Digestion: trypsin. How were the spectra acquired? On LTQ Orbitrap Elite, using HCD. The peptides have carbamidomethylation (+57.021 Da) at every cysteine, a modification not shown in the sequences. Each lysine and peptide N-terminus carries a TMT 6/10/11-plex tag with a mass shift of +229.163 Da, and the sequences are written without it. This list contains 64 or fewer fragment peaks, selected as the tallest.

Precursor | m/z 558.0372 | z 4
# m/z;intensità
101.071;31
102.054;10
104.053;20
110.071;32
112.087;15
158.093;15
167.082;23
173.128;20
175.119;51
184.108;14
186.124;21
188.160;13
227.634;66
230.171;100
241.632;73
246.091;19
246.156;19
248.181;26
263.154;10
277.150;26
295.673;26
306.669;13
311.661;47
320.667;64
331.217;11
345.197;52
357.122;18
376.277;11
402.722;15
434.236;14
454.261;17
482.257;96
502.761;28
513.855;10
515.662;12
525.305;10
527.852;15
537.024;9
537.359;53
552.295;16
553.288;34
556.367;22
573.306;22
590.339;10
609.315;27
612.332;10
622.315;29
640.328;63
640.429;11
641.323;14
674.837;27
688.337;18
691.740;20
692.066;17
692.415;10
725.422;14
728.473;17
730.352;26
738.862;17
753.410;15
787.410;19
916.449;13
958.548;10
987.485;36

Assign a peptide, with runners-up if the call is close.
DHASIQMNVAEVDRTTGR
Certainty: confident

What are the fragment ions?
101.071 (Q immonium), 102.054 (E immonium), 104.053 (M immonium), 110.071 (H immonium), 112.087 (R-NH3 immonium), 158.093 (y1-NH3), 175.119 (y1), 230.171 (intact tag), 241.632 (b2++), 246.091 (internal MN), 277.150 (b3++), 295.673 (y5++), 311.661 (b4-H2O++), 320.667 (b4++), 345.197 (b1), 402.722 (y7++), 434.236 (y4), 454.261 (a2), 482.257 (b2), 502.761 (y9++), 525.305 (a3), 552.295 (y10++), 573.306 (y5-NH3), 590.339 (y5), 609.315 (y11++), 612.332 (a4), 622.315 (b4-H2O), 640.328 (b4), 674.837 (y12++), 688.337 (y6-NH3), 730.352 (y13-NH3++), 738.862 (y13++), 753.410 (b5), 787.410 (y7-NH3), 916.449 (y8-NH3), 987.485 (y9-NH3)

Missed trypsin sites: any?
No cut occurred after R14, so the count is 1.

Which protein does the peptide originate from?
Small ribosomal subunit protein eS21 (Rps21, Q9CQR2), residues 28 to 45 (shared; other genes: 1).

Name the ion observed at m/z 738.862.
The m/z 738.862 peak is y13++, meaning the last 13 residues (QMNVAEVDRTTGR), charge 2+.

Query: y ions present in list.
y1, y4, y5, y7, y9, y10, y11, y12 and y13.